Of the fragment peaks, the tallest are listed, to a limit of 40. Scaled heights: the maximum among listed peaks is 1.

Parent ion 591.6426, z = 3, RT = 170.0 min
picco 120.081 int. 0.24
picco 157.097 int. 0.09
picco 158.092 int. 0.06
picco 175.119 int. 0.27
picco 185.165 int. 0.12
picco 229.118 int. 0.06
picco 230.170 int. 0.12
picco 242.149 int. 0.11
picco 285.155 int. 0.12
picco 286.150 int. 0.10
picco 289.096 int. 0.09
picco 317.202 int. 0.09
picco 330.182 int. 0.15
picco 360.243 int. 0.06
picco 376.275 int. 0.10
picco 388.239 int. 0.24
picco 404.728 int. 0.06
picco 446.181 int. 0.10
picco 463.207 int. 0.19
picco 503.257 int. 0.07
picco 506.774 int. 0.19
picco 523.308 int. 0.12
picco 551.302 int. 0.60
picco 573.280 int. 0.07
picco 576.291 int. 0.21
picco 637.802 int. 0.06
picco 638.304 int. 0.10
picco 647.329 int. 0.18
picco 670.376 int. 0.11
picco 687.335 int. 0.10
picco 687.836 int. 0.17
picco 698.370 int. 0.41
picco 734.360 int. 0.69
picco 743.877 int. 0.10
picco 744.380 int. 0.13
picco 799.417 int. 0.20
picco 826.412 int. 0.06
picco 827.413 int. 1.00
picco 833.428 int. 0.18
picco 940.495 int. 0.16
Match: [+229.1629]-SAYFELVSALC[+57.0215]QR, probability 99%
Modified residues: a TMT 6/10/11-plex tag on the N-terminus and carbamidomethylation on C11 | Calculated mass: 1771.9130 Da | Precursor error: -4.0 ppm | Share of listed intensity explained: 75% | Cleavages seen: 11 of 12 | Protein match: E3 ubiquitin-protein ligase listerin (LTN1, O94822) | Organism: Homo sapiens
Ion assignments:
120.081,Imm-F
158.092,y1-17
175.119,y1
230.170,cleaved tag
286.150,y2-17
289.096,int(C[+57.0215]Q)
317.202,b1
360.243,a2
388.239,b2
446.181,y3-17
463.207,y3
523.308,a3
551.302,b3
576.291,y4
647.329,y5
670.376,a4
698.370,b4
734.360,y6
799.417,a5
827.413,b5
833.428,y7
940.495,b6

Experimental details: Sample origin: Homo sapiens. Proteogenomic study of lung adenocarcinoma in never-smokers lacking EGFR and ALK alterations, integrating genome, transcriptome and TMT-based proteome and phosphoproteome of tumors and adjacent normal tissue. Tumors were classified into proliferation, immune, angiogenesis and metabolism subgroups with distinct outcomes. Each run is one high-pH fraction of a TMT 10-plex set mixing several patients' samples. Recorded for this sample: material: lung tissue; clinical group: never-smoker lung adenocarcinoma without EGFR or ALK alteration; extract: tryptic peptides, high-pH reversed-phase fraction, global proteome; fraction: 21. Digested with trypsin. Instrument and fragmentation method: Q Exactive, HCD.